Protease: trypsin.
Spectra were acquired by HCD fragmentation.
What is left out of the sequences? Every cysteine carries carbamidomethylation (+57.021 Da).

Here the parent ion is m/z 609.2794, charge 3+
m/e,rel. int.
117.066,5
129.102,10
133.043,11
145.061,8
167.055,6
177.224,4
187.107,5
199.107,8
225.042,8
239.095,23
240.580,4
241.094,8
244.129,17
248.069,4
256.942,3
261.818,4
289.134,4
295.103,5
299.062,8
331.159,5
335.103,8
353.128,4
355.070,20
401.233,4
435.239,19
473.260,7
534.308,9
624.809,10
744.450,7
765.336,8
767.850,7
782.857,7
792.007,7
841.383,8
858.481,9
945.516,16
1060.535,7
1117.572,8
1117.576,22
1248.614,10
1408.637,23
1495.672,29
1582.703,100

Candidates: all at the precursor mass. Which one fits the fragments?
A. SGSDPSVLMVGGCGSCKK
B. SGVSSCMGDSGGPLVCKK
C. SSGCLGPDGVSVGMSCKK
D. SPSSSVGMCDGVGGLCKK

Pick B, SGVSSCMGDSGGPLVCKK.

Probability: 0.99
Annotation: 117.066 a2, 129.102 y1-H2O, 133.043 immonium C(cam), 145.061 b2, 187.107 int VS, 244.129 b3, 248.069 int SC, 289.134 int CK, 331.159 b4, 335.103 int SSC, 401.233 y7^2, 435.239 y3, 473.260 y9^2, 534.308 y4, 624.809 y12^2, 744.450 y6, 782.857 y15-H2O^2, 841.383 y16^2, 858.481 y8, 945.516 y9, 1060.535 y10, 1117.572 y11, 1248.614 y12, 1408.637 y13, 1495.672 y14, 1582.703 y15